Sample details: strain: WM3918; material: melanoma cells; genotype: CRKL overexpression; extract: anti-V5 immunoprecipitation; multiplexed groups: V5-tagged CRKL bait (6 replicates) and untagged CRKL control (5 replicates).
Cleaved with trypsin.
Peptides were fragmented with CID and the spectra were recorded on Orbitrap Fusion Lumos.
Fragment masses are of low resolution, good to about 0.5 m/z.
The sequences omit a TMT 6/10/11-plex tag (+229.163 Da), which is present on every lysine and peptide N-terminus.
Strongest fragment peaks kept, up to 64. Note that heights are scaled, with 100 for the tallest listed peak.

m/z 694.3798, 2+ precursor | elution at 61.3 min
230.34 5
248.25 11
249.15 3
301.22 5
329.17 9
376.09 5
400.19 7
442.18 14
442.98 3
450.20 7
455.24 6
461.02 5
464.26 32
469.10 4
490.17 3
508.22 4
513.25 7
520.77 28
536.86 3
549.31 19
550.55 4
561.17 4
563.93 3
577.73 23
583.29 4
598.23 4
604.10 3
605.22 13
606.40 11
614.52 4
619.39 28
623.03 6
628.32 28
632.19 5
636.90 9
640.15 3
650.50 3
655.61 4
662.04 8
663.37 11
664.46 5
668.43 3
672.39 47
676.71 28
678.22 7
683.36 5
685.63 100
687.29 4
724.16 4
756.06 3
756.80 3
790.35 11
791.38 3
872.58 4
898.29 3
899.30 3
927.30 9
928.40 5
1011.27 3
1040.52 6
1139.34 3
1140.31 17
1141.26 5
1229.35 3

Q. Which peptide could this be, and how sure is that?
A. FLAAGTHLGGTN
Confidence: very high, 99%

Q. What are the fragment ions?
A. 598.23: y6, 898.29: y10, 790.35: b6, 927.30: b7, 464.26: b7^2+, 1040.52: b8, 520.77: b8^2+, 549.31: b9^2+, 628.32: b11^2+, 614.52: b4-H2O, 685.63: p-H2O^2+, 791.38: b6 13C, 928.40: b7 13C

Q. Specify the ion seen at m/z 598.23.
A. That's y6 at m/z 598.23, in other words the last 6 residues (HLGGTN), charge 1+.

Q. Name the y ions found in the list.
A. y6 and y10.

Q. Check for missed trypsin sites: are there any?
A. No missed cleavages.